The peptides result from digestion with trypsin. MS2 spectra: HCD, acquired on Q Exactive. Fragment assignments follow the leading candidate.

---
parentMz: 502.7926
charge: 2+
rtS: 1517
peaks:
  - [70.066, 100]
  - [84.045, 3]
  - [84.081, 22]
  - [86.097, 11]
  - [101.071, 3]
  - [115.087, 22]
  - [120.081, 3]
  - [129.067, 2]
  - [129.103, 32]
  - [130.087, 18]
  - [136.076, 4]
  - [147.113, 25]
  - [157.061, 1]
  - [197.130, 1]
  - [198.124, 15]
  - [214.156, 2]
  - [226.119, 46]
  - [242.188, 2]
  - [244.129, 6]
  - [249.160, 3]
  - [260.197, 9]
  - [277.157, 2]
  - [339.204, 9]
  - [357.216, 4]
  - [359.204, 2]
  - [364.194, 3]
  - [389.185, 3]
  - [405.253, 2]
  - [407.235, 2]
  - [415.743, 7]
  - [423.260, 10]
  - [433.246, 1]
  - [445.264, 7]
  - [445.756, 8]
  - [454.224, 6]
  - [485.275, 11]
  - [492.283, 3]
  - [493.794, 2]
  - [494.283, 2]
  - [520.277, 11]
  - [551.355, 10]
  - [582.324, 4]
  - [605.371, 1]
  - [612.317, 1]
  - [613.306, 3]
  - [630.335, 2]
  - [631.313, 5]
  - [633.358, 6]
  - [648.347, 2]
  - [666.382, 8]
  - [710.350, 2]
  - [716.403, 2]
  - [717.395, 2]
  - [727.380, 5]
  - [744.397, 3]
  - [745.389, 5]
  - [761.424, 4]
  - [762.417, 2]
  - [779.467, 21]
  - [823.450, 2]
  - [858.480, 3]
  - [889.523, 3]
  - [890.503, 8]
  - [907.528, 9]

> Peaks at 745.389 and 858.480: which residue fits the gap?
Observed 113.091, residue mass 113.084, matched to leucine or isoleucine (L/I).

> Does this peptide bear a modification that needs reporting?
Negative.

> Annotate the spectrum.
147.113 (y1) | 260.197 (y2) | 423.260 (y3) | 551.355 (y4) | 666.382 (y5) | 779.467 (y6) | 907.528 (y7) | 226.119 (b2) | 339.204 (b3) | 582.324 (b5) | 745.389 (b6) | 858.480 (b7) | 129.103 (y1-18) | 130.087 (y1-17) | 242.188 (y2-18) | 405.253 (y3-18) | 889.523 (y7-18) | 890.503 (y7-17) | 445.264 (y7-18^2+) | 445.756 (y7-17^2+) | 727.380 (b6-18) | 364.194 (b6-18^2+) | 198.124 (a2) | 717.395 (a6) | 493.794 (precursor-18^2+) | 494.283 (precursor-17^2+) | 244.129 (internal-DK) | 249.160 (internal-YL-28) | 277.157 (internal-YL) | 357.216 (internal-IDK) | 485.275 (internal-QIDK) | 520.277 (internal-IDKY) | 70.066 (imm. P) | 84.045 (imm. Q-17) | 84.081 (imm. K-17) | 86.097 (imm. L/I) | 101.071 (imm. Q) | 136.076 (imm. Y)

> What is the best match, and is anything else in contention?
1. PQIDKYLK (99%)

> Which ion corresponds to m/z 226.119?
You are looking at b2 at m/z 226.119, which corresponds to the first 2 residues (PQ), charge 1+.

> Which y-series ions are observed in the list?
y1, y2, y3, y4, y5, y6 and y7.